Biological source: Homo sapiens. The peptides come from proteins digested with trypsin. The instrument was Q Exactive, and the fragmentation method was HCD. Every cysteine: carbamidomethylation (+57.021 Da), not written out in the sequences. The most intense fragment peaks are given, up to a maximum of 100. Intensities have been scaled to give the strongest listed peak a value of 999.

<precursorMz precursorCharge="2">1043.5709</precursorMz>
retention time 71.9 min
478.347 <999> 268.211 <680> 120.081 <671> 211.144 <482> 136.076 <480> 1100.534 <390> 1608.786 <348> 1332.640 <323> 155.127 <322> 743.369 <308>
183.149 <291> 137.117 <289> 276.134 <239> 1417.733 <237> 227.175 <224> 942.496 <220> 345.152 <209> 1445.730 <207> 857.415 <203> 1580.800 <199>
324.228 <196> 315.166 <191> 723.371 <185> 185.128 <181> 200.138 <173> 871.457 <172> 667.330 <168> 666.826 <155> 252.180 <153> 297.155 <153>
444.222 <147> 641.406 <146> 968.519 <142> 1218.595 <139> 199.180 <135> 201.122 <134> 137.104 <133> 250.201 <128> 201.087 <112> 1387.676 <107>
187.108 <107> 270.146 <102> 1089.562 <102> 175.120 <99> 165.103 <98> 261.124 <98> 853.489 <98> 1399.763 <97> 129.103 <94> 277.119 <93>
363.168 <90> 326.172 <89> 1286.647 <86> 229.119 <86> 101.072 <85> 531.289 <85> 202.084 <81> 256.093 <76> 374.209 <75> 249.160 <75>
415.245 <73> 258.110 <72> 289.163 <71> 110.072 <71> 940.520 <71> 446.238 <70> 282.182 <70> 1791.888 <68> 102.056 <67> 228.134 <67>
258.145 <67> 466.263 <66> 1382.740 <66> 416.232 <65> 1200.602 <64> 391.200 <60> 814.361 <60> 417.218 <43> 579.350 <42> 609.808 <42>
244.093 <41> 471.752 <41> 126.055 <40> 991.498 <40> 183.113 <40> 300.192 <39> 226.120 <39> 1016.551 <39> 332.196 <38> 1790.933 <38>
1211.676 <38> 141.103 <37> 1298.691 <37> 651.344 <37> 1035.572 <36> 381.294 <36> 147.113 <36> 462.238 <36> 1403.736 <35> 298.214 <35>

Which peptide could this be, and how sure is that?
VR(+10)AEIYEAFENIYPILK(+8) 99%

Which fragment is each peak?
155.127,y1
268.211,y2
381.294,y3
478.347,y4
641.406,y5
466.263,b4
579.350,b5
871.457,b7
942.496,b8
471.752,b8++
1089.562,b9
1218.595,b10
609.808,b10++
1332.640,b11
666.826,b11++
1445.730,b12
723.371,b12++
1608.786,b13
137.117,y1-H2O
250.201,y2-H2O
249.160,b2-NH3
1200.602,b10-H2O
1417.733,a12
1580.800,a13
324.228,int PIL
374.209,int IYP
391.200,int NIY
102.056,imm. E
120.081,imm. F
136.076,imm. Y
667.330,b11++ M+1

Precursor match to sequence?
The mass error is +0.3 ppm, as the calculated m/z is 1043.5705.

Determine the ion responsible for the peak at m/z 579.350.
The m/z 579.350 peak is b5, meaning the first 5 residues (VRAEI), charge 1+.

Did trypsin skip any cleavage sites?
No, none.

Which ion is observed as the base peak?
m/z 478.347, ion y4, the last 4 residues (PILK), charge 1+.